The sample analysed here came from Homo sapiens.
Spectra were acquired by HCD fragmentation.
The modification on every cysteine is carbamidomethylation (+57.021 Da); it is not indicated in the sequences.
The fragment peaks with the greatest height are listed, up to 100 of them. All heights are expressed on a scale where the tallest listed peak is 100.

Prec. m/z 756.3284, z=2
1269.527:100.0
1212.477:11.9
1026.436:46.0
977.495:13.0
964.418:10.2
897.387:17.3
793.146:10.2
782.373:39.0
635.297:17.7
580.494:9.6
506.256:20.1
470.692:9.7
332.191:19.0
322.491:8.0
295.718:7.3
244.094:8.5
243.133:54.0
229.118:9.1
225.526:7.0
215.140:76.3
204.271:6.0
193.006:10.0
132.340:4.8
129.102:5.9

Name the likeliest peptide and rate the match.
LEGGQ(+0.98)EDFESSGAGK 99%

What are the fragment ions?
332.19 y4; 506.26 y6; 635.30 y7; 782.37 y8; 897.39 y9; 1026.44 y10; 1212.48 y12; 1269.53 y13; 243.13 b2; 129.10 y1-H2O; 215.14 a2; 244.09 int(EGG)

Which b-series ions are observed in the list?
b2.

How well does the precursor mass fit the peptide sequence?
A theoretical m/z of 756.3284 puts the error at -0.1 ppm.

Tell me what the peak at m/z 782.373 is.
The signal at m/z 782.373 corresponds to y8, namely the last 8 residues (FESSGAGK), charge 1+.